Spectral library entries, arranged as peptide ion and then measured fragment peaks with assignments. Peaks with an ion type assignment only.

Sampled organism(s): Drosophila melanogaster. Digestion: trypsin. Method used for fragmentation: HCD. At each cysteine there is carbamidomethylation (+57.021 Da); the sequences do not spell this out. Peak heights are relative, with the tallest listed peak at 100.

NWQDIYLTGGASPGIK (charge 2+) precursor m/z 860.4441
101.0717 = 18 = Imm-Q
129.1030 = 19 = y1-H2O
130.0867 = 6 = y1-NH3
136.0762 = 23 = Imm-Y
147.1135 = 12 = y1
155.0820 = 8 = PG internal
159.0923 = 30 = Imm-W
186.0880 = 5 = GGA internal
215.1398 = 5 = LT internal
244.0933 = 13 = QD internal
260.1981 = 8 = y2
268.1667 = 11 = PGI internal
273.1187 = 5 = GGAS internal
273.1356 = 83 = a2
283.1203 = 8 = b2-H2O
284.1045 = 11 = b2-NH3
301.1310 = 46 = b2
315.1475 = 7 = WQ internal
357.1781 = 19 = QDI internal
412.1631 = 8 = b3-NH3
414.2727 = 100 = y4
429.1899 = 25 = b3
430.1732 = 7 = WQD internal
483.2943 = 5 = y5-H2O
501.3048 = 31 = y5
527.1908 = 20 = b4-NH3
544.2170 = 42 = b4
572.3452 = 6 = y6
629.3062 = 7 = a5
629.3660 = 13 = y7
640.2771 = 10 = b5-NH3
657.3029 = 9 = b5
686.3862 = 61 = y8
787.4347 = 68 = y9
803.3414 = 11 = b6-NH3
820.3666 = 5 = b6
900.5195 = 52 = y10
1063.5826 = 90 = y11
1176.6641 = 19 = y12
1291.6951 = 37 = y13
1402.7296 = 11 = y14-NH3
1419.7546 = 19 = y14
Est. probability: 99%

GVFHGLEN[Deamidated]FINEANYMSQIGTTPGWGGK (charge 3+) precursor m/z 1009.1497
101.0716 = 10 = Imm-Q
102.0558 = 6 = Imm-E
104.0535 = 8 = Imm-M
110.0719 = 10 = Imm-H
120.0815 = 36 = Imm-F
129.1028 = 15 = a2
136.0764 = 30 = Imm-Y
147.1132 = 8 = y1
159.0922 = 9 = Imm-W
199.1087 = 6 = TP internal
216.0984 = 15 = SQ internal
226.0829 = 7 = NE-H2O internal
228.1345 = 9 = IN internal
244.0938 = 13 = NE internal
261.1570 = 26 = y3
315.1309 = 11 = NEA internal
429.1725 = 6 = NEAN internal
447.2363 = 8 = y4
601.3119 = 100 = y6
611.3304 = 9 = b6
702.3597 = 18 = y7
740.3732 = 17 = b7
803.4040 = 16 = y8
853.8958 = 15 = b15²⁺
855.3981 = 8 = b8
860.4305 = 77 = y9
973.5176 = 25 = y10
1002.4687 = 12 = b9
1115.5543 = 23 = b10
1188.6040 = 26 = y12
1319.6395 = 10 = y13
1429.6780 = 9 = b13
Est. probability: 99%

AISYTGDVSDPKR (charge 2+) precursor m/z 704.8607
136.0764 = 37 = Imm-Y
157.1342 = 91 = a2
158.0929 = 6 = y1-NH3
175.1195 = 29 = y1
185.1293 = 47 = b2
201.1239 = 6 = IS internal
215.1033 = 5 = DV internal
223.1087 = 37 = SY-CO internal
244.1664 = 7 = a3
251.1034 = 14 = SY internal
254.1506 = 15 = b3-H2O
272.1614 = 30 = b3
274.1041 = 6 = TGD internal
334.1412 = 6 = SYT-H2O internal
352.1514 = 7 = SYT internal
400.2679 = 100 = y3
417.2151 = 7 = b4-H2O
487.7520 = 9 = y9²⁺
515.2950 = 7 = y4
569.2850 = 6 = y10²⁺
602.3264 = 26 = y5
612.8035 = 8 = y11²⁺
701.3961 = 29 = y6
816.4268 = 17 = y7
873.4461 = 82 = y8
956.4825 = 11 = y9-H2O
957.4727 = 5 = y9-NH3
974.4972 = 83 = y9
1137.5544 = 15 = y10
1206.5698 = 6 = y11-H2O
1224.5895 = 65 = y11
Est. probability: 99%

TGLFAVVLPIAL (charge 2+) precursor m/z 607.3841
120.0815 = 100 = Imm-F
132.1025 = 82 = y1
159.0767 = 19 = b2
203.1400 = 78 = y2
272.1612 = 24 = b3
282.1819 = 30 = PIA internal
395.2661 = 21 = y4-H2O
413.2774 = 42 = y4
472.2540 = 14 = b5-H2O
589.3356 = 40 = b6
688.4023 = 45 = b7
801.4915 = 26 = b8
Est. probability: 99%